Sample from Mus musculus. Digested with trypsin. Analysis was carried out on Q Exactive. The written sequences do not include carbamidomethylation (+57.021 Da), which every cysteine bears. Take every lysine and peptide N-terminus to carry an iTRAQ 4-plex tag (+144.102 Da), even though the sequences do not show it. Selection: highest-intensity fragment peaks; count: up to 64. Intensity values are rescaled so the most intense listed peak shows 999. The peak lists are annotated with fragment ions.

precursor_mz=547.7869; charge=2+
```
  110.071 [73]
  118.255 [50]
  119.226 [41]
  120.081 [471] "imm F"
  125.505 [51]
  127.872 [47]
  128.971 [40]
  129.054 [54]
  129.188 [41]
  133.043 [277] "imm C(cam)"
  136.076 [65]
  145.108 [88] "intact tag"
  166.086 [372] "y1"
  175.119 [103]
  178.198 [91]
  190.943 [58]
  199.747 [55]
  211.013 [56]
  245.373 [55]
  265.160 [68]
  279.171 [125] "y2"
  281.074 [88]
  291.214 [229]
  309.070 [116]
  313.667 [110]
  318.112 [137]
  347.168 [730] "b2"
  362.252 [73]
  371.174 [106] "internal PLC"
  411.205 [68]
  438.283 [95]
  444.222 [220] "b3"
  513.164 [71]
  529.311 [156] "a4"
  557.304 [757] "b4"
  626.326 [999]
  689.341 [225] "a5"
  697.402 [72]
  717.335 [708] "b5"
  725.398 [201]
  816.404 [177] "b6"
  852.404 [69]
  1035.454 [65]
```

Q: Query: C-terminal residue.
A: F (phenylalanine).

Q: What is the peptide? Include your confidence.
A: SDPLCVLF
Conf.: near certain

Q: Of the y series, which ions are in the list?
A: y1 and y2.

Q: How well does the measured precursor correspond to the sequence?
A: Calculated m/z 547.7873 implies an error of -0.7 ppm.

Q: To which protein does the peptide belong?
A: Copine-3 (Cpne3, Q8BT60), residues 27 to 34.